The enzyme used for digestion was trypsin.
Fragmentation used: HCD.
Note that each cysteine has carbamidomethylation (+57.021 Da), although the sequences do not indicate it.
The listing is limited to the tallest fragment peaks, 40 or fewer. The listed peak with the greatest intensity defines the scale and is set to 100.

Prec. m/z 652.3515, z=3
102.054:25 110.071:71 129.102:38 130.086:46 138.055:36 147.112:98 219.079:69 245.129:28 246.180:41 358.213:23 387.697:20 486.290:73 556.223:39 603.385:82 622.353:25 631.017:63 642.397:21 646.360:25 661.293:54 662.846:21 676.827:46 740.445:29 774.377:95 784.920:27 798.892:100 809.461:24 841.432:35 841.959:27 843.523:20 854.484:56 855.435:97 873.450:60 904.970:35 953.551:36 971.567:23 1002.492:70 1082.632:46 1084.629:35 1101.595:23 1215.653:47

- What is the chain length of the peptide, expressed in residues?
  It contains 16 residues.

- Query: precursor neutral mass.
  The calculation (m/z − 1.00728) × 3 returns 1954.033 Da.

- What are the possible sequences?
  M[Oxidation]ERDILVEVNHPFIVK, almost certain

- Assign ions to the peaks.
  m/z 798.892: b13++
m/z 147.112: y1
m/z 855.435: b14++
m/z 774.377: b6
m/z 603.385: y5
m/z 110.071: Imm-H
m/z 1002.492: b8
m/z 631.017: p-CH4SO+++
m/z 873.450: b7
m/z 854.484: y7
m/z 661.293: b5
m/z 676.827: b11++
m/z 130.086: y1-NH3
m/z 246.180: y2
m/z 129.102: y1-H2O
m/z 953.551: y8
m/z 904.970: b15++
m/z 740.445: y6
m/z 245.129: int. PF
m/z 102.054: Imm-E
m/z 358.213: int. PFI
m/z 387.697: b6++

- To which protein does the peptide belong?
  Ribosomal protein S6 kinase alpha-6 (RPS6KA6, Q9UK32), residues 122 to 137; number of other genes with the same peptide: 1.